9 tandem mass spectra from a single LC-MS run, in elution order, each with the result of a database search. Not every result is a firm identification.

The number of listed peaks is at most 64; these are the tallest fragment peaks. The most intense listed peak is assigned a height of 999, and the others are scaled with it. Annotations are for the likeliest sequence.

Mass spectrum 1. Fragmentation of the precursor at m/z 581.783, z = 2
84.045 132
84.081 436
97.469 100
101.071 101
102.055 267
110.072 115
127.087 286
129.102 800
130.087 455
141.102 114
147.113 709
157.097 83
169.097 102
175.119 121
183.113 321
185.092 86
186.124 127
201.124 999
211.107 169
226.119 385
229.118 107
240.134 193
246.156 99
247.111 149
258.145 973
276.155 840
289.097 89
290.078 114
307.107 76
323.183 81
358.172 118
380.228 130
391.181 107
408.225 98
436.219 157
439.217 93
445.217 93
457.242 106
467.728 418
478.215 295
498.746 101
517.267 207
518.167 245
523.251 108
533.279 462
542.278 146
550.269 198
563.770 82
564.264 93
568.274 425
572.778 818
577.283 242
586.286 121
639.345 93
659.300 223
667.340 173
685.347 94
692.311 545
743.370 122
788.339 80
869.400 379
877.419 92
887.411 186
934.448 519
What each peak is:
84.045 → imm. E-H2O
84.081 → imm. K-NH3
102.055 → a1
129.102 → y1-H2O
130.087 → y1-NH3
147.113 → y1
157.097 → internal VG
201.124 → a2
211.107 → b2-H2O
229.118 → b2
258.145 → a3
276.155 → y2
358.172 → internal GK[Carbamidomethyl]D
391.181 → y3
439.217 → y7²⁺
457.242 → internal VGK[Carbamidomethyl]D
467.728 → y8²⁺
478.215 → y4
517.267 → y9²⁺
568.274 → b5-H2O
572.778 → precursor-H2O²⁺
577.283 → y5
586.286 → b5
667.340 → b6-H2O
685.347 → b6
692.311 → y6
869.400 → b8-H2O
877.419 → y7
887.411 → b8
934.448 → y8
Leading candidate: EVGK[Carbamidomethyl]DVSDEK (moderate)

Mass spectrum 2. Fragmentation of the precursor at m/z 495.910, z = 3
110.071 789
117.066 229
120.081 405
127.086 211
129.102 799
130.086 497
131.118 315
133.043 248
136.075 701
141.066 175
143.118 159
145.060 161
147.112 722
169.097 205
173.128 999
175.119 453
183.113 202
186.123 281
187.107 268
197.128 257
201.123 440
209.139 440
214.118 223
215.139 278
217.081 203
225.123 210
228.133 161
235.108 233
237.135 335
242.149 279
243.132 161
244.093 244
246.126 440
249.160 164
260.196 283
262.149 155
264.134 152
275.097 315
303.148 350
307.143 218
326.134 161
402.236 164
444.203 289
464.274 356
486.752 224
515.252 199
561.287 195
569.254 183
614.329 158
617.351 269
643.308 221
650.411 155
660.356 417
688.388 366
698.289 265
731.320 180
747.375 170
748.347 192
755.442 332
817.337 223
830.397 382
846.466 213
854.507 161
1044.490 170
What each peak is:
110.071 → imm. H
129.102 → y1-H2O
130.086 → y1-NH3
147.112 → y1
186.123 → a2
214.118 → b2
326.134 → b3-NH3
515.252 → y4
614.329 → y5
830.397 → y7
1044.490 → y9
Leading candidate: VNEVDVSEVSH[Carbamidomethyl]SK (moderate)

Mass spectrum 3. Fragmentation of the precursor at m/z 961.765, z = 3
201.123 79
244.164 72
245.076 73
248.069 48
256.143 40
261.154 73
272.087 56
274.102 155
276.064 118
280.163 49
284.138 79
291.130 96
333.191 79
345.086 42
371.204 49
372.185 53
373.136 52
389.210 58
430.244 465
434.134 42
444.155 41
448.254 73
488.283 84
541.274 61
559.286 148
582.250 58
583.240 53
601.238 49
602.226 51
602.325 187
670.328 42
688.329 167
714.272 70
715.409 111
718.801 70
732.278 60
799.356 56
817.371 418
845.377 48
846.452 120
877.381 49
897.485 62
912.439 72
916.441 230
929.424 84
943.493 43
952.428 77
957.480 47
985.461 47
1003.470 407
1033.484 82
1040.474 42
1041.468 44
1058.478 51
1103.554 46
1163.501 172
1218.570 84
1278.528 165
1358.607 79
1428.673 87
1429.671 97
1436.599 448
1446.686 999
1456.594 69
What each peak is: none
Leading candidate: none found

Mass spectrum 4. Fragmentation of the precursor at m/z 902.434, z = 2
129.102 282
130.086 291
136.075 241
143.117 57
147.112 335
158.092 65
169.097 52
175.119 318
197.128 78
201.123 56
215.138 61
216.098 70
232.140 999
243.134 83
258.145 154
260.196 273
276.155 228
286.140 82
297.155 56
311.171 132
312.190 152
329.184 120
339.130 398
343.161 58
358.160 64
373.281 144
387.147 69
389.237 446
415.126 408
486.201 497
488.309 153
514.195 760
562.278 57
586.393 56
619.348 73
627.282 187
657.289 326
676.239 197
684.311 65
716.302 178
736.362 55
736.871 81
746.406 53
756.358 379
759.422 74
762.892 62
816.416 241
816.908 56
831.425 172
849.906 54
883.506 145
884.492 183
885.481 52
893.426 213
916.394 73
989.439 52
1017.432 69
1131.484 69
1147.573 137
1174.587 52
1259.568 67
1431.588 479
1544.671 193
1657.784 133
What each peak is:
129.102 → y1-H2O
130.086 → y1-NH3
147.112 → y1
260.196 → y2
373.281 → y3
488.309 → y4
657.289 → b5
716.302 → b12²⁺
756.358 → b6
816.416 → y14²⁺
893.426 → precursor-H2O²⁺
916.394 → b7
989.439 → a8
1017.432 → b8
1131.484 → b9
1147.573 → y10
1431.588 → b12
1544.671 → b13
1657.784 → b14
Leading candidate: [Carbamidomethyl]-DRVNDVC[Carbamidomethyl]TNGQDLIK (weak) or D[Carbamidomethyl]RVNDVC[Carbamidomethyl]TNGQDLIK (very weak) or DRVND[Carbamidomethyl]VC[Carbamidomethyl]TNGQDLIK (very weak)

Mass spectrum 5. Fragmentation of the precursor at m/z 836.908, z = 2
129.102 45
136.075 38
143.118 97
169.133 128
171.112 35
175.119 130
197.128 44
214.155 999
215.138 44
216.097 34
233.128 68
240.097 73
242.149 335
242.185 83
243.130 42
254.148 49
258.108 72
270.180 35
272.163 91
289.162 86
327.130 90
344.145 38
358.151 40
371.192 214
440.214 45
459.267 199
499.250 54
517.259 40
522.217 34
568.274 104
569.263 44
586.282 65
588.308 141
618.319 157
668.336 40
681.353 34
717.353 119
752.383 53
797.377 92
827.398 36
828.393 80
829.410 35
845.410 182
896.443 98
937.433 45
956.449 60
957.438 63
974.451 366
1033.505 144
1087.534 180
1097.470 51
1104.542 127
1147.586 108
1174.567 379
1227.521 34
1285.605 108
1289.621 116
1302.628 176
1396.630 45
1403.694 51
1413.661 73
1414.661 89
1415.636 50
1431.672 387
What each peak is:
143.118 → internal GL-CO
171.112 → internal GL
175.119 → y1
214.155 → a2
216.097 → internal QS
240.097 → internal EQ-H2O
242.149 → b2
258.108 → internal EQ
289.162 → y2
371.192 → b3
459.267 → y4
499.250 → b4
568.274 → b5-H2O
586.282 → b5
588.308 → y5
681.353 → b6-H2O
717.353 → y6
827.398 → y7-H2O
828.393 → precursor-NH3²⁺
845.410 → y7
956.449 → y8-H2O
974.451 → y8
1087.534 → y9
1174.567 → y10
1285.605 → y11-NH3
1302.628 → y11
1413.661 → y12-H2O
1414.661 → y12-H2O iso1
1431.672 → y12
Leading candidate: [Carbamidomethyl]-AIEQSIEQEEGLNR (moderate)

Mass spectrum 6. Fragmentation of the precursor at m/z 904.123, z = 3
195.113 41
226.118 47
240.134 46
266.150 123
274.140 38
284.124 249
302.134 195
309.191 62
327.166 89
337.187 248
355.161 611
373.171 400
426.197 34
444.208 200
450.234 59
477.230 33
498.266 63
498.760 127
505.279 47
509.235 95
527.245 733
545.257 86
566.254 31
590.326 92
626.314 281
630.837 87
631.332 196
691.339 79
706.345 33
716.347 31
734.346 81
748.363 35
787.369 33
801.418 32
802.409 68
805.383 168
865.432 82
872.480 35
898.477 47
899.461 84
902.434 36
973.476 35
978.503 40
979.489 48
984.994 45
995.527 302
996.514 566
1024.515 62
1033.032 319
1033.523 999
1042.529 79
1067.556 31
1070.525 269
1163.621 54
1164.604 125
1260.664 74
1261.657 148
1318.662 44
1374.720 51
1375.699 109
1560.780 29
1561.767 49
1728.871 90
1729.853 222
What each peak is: none
Leading candidate: no peptide assigned

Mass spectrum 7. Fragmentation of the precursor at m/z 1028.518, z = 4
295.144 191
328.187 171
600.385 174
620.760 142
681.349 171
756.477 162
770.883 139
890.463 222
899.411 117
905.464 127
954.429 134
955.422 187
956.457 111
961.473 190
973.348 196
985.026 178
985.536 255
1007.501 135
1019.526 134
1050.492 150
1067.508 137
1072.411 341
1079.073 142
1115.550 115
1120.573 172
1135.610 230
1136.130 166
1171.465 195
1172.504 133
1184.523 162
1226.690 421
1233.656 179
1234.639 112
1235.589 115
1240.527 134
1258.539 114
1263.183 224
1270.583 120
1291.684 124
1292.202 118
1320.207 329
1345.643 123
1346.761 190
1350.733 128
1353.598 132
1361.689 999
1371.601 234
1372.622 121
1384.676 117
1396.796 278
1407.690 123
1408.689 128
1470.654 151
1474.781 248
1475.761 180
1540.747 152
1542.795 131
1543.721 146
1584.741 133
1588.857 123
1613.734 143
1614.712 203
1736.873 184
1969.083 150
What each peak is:
620.760 → b12-H2O²⁺
681.349 → y12²⁺
973.348 → b9
985.026 → y18²⁺
985.536 → y18²⁺ iso1
1019.526 → y19-H2O²⁺
1072.411 → b10
1079.073 → y20²⁺
1135.610 → y10
1171.465 → b11
1240.527 → b12-H2O
1258.539 → b12
1263.183 → y24²⁺
1291.684 → y25²⁺
1320.207 → y26²⁺
1353.598 → b13-H2O
1361.689 → y12
1371.601 → b13
1470.654 → b14
1474.781 → y13
1584.741 → b16
1588.857 → y32-NH3²⁺
1969.083 → y18
Leading candidate: MHSAVDC[Carbamidomethyl]N[Deamidated]GVVSLVGGPSALTSPVGQLLPEGTTTETEIRK at M+2 (strong)
Molecular formula: C174H290N48O62S2 | Monoisotopic mass: 4108.0457 Da | Intensity explained: 44% | Protein: Sodium channel protein type 2 subunit alpha (Scn2a, B1AWN6)

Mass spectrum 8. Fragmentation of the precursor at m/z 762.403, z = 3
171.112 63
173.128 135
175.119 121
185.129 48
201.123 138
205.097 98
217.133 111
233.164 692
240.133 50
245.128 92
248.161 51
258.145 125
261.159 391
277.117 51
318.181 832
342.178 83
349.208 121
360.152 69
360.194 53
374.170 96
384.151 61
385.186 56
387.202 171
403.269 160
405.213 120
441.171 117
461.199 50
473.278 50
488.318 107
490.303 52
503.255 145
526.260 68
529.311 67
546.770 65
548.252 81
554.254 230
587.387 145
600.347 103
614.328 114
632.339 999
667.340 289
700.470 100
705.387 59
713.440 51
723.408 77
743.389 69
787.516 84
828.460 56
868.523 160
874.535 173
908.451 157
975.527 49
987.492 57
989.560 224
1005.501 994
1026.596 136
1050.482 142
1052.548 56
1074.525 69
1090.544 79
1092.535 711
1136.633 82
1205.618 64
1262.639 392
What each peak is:
175.119 → y1
441.171 → b4
488.318 → y4
526.260 → a5
554.254 → b5
587.387 → y5
667.340 → b6
700.470 → y6
874.535 → y8
989.560 → y9
1050.482 → b10
1136.633 → y10
Leading candidate: DSTHIIPGDNPFN[Deamidated]SSLVSLIR at M+2 (moderate) or DSTHIIPGDNPFNSSLVSLIR at M+3 (very weak)
Protein: Teneurin-2 (Tenm2, Q9WTS5)

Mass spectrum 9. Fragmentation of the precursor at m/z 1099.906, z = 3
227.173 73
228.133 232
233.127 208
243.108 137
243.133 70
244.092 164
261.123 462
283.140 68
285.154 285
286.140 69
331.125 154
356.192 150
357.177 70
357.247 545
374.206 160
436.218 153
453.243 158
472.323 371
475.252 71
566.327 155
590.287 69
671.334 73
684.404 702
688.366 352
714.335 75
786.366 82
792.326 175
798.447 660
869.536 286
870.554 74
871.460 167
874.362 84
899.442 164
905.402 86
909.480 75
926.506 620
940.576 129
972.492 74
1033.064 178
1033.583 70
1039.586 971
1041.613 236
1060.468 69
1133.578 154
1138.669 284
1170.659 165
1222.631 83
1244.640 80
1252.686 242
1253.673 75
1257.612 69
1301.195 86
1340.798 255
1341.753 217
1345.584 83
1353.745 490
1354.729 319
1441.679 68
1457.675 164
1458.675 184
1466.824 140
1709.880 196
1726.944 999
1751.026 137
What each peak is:
227.173 → internal II
228.133 → internal QV
233.127 → internal PY-CO
243.108 → internal QN
261.123 → internal PY
285.154 → b3
356.192 → internal LQN
374.206 → internal IPY
453.243 → internal LQNP
472.323 → y4
475.252 → internal PYIT
566.327 → b6-H2O
684.404 → y6
688.366 → internal PYITNV
798.447 → y7
909.480 → y8-NH3
926.506 → y8
972.492 → b9
1039.586 → y9
1138.669 → y10
1252.686 → y11
1345.584 → b12
1353.745 → y12
1458.675 → b13
1466.824 → y13
1726.944 → y15
Leading candidate: GQVLSVC[Carbamidomethyl]VEEEN[Deamidated]IIPYITNVLQNPDLALR (strong)
Molecular formula: C145H237N37O48S | Monoisotopic mass: 3296.6962 Da | Intensity explained: 61% | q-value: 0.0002

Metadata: The material is from Mus musculus. The sample: genotype: wild type. Digest: trypsin. Which instrument and fragmentation? Q Exactive Plus and HCD.